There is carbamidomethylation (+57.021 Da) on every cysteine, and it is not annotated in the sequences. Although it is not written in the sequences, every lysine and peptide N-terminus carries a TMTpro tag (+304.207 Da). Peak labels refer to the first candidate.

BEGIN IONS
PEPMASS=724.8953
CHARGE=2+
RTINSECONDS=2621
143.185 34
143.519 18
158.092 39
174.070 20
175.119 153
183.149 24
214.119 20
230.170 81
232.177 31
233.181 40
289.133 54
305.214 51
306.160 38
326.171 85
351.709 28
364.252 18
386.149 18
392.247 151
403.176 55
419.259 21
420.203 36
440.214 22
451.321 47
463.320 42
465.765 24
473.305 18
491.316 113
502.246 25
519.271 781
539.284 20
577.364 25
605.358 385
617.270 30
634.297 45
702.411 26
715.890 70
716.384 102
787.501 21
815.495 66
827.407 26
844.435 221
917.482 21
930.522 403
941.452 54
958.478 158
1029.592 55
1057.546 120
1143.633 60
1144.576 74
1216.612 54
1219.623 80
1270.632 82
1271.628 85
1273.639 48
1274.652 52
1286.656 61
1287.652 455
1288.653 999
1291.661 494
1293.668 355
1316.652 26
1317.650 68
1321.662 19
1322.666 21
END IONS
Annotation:
158.09  y1-NH3
175.12  y1
214.12  int. VN
289.13  y2-NH3
305.21  intact tag
306.16  y2
326.17  int. PID
364.25  a1
392.25  b1
403.18  y3-NH3
420.20  y3
440.21  int. NPID
463.32  a2
473.31  b2-H2O
491.32  b2
502.25  y4-NH3
519.27  y4
539.28  int. PIDVN
577.36  a3
605.36  b3
617.27  y5-NH3
634.30  y5
702.41  b4
715.89  p-H2O^2+
716.38  p-NH3^2+
787.50  a5
815.50  b5
827.41  y7-NH3
844.44  y7
930.52  b6
941.45  y8-NH3
958.48  y8
1029.59  b7
1057.55  y9
1143.63  b8
Call: SVNPIDVNMR
Est. probability: 99%
Modifications: only the fixed ones
Formula: C55[13C]7H106N16[15N]2O19S
Error: -1.2 ppm
Cleavages seen: 9 of 9
Cleavage: one end was not made by the enzyme
Stretches of unproven order: none

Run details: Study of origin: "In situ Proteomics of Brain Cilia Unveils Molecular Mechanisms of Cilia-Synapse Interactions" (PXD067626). Species sampled: Mus musculus. Digestion of the proteins employed trypsin. Fragmentation was done with HCD.